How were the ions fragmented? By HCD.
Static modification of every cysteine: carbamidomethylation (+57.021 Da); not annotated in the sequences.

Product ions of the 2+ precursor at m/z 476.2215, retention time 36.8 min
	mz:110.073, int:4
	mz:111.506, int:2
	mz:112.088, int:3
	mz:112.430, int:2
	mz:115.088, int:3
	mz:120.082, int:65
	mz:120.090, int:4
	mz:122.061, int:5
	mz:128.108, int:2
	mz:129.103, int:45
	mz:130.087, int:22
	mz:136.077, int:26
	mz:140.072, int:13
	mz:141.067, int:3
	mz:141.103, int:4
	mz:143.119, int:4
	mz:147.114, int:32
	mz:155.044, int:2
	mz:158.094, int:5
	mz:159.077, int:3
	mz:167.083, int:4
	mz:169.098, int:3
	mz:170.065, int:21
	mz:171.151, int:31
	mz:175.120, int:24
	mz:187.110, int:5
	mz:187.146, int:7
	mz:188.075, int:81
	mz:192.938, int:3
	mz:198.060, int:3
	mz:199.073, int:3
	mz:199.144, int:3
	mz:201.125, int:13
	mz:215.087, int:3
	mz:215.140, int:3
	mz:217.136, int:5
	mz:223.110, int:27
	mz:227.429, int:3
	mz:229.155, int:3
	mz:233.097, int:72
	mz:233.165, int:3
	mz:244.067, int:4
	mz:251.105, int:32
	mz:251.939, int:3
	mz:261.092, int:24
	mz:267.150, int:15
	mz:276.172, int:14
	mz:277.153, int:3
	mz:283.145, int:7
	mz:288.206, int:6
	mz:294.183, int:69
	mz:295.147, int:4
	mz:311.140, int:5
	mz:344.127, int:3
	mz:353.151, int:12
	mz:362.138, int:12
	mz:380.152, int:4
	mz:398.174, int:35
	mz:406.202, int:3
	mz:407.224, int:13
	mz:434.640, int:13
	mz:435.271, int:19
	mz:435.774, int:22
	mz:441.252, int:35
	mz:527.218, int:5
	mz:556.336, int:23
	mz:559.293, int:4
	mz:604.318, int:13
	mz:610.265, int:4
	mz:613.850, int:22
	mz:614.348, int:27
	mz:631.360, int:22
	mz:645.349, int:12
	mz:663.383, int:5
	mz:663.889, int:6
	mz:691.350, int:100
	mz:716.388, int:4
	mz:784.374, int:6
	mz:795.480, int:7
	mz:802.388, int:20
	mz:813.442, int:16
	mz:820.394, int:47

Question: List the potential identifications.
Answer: MESYFFK (99%)

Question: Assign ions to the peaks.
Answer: imm(F) = 120.082, y1-H2O = 129.103, y1-NH3 = 130.087, imm(Y) = 136.077, y1 = 147.114, internal SY-CO = 223.110, a2 = 233.097, internal SY = 251.105, b2 = 261.092, internal FF-CO = 267.150, y2-H2O = 276.172, internal YF-CO = 283.145, y2 = 294.183, internal FF = 295.147, internal YF = 311.140, internal SYF = 398.174, y3 = 441.252, internal ESYF = 527.218, y4 = 604.318, y5 = 691.350, y6-H2O = 802.388, y6 = 820.394

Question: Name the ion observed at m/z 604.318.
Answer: Peak m/z 604.318 -> y4: the last 4 residues (YFFK), charge 1+.

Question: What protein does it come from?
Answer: Pleckstrin homology domain-containing family S member 1 (PLEKHS1, Q5SXH7), residues 251 to 257.

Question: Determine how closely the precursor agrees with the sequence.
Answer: Against the calculated m/z of 476.2177, the error is +8.0 ppm.